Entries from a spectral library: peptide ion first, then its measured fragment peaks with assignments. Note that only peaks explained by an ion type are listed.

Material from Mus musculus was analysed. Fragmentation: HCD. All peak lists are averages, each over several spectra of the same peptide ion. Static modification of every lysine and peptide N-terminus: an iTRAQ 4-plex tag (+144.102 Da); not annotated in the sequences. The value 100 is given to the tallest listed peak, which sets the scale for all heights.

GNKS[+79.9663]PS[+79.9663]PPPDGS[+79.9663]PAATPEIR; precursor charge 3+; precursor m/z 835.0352
145.109 11 cleaved tag
175.119 24 y1
288.203 52 y2
294.689 9 b3^2+
310.139 9 internal-PPD
329.201 41 b4-H3PO4^2+
367.160 11 internal-PPDG
377.728 8 b5-H3PO4^2+
407.192 12 internal-PPPD
461.224 25 b6-H3PO4^2+
497.272 9 y4-NH3
514.299 32 y4
588.371 17 b3
596.801 10 y12-H3PO4^2+
645.327 46 y13-H3PO4^2+
657.394 67 b4-H3PO4
664.316 7 b10-H3PO4^2+
686.383 20 y6
693.854 40 y14-H3PO4^2+
742.844 12 y14^2+
743.340 15 y14^2+ isotope
757.422 12 y7
854.473 100 y8
921.443 34 b6-H3PO4
980.516 34 y10-H3PO4
1095.549 8 y11-H3PO4
1192.593 28 y12-H3PO4
1289.644 22 y13-H3PO4
1290.632 19 y13-H3PO4 isotope
1291.619 8 y13-H3PO4 2nd isotope
1386.703 10 y14-H3PO4
Match probability: 0.99